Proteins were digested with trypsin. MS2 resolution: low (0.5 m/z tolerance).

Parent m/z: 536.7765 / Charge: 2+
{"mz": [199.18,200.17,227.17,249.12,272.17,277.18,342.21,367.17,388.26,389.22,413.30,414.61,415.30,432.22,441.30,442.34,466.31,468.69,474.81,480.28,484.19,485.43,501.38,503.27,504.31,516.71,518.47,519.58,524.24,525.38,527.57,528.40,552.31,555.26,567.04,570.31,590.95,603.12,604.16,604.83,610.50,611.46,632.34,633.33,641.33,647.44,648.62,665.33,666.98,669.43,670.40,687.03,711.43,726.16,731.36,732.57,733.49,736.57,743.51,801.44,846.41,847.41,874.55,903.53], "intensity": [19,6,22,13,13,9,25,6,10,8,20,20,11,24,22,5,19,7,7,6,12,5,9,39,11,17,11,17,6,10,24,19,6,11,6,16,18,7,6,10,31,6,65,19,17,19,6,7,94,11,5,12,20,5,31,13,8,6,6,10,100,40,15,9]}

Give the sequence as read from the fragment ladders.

The precursor ion (m/z 536.7765, charge 2+) has a neutral mass of 1071.538 Da.

Here is the y series, read from the C-terminus and starting from water plus a proton (19.018):
y2 272.17: +253.15 = a gap that may be P + R (this step gives no order)
y3 432.22: +160.05 = C(+57.02)
y4 503.27: +71.05 = A
y5 632.34: +129.07 = E
y6 731.36: +99.02 = V
y7 846.41: +115.05 = D
Step from the final y ion to the whole peptide (MH+): 226.14 = a gap that may be E + P, or L/I + L/I (this step gives no order)

b ladder (N-terminus first), start = proton (1.007):
b2 227.17: +226.16 = a gap that may be E + P, or L/I + L/I (this step gives no order)
b3 342.21: +115.04 = D
b4 441.30: +99.09 = V
b5 570.31: +129.01 = E
b6 641.33: +71.02 = A
b7 801.44: +160.11 = C(+57.02)
Subtract the last b ion from the whole peptide (MH+, less water): 253.10 = a gap that may be P + R (this step gives no order)

Partial sequence: [226.16 Da]DVEAC[+57.0215][253.15 Da].

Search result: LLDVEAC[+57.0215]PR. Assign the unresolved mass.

LL accounts for the 226.16 gap (calc. 226.168).
PR accounts for the 253.15 gap (calc. 253.154).
Peptide mass: 1071.538 Da (calculated).

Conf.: 0.99
Fragment ions:
| m/z | ion |
|---|---|
| 846.41 | y7 |
| 632.34 | y5 |
| 847.41 | y7 13C |
| 503.27 | y4 |
| 731.36 | y6 |
| 342.21 | b3 |
| 432.22 | y3 |
| 227.17 | b2 |
| 441.30 | b4 |
| 413.30 | a4 |
| 633.33 | y5 13C |
| 199.18 | a2 |
| 641.33 | b6 |
| 570.31 | b5 |
| 272.17 | y2 |
| 504.31 | y4 13C |
| 801.44 | b7 |
| 480.28 | y8^2 |
| 552.31 | b5-H2O |
| 442.34 | b4 13C |